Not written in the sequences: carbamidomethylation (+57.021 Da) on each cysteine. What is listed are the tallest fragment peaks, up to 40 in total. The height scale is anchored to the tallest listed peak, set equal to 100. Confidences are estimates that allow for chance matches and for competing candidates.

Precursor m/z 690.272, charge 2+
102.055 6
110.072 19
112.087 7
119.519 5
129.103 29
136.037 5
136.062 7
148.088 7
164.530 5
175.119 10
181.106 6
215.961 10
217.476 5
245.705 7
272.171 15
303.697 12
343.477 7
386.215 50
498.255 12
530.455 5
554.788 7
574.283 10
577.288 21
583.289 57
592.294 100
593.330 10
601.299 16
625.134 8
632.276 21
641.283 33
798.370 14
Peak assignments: no ion series assigned
Interpretation: no reliable match

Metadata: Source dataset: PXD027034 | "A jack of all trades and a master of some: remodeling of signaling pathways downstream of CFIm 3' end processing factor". Material from Homo sapiens was analysed. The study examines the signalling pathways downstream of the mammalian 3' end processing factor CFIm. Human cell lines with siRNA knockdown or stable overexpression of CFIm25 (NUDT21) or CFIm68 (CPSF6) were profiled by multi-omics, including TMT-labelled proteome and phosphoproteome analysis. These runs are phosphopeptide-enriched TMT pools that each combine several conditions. Conditions of this sample: material: cultured cells (cell line). Recorded on Q Exactive HF.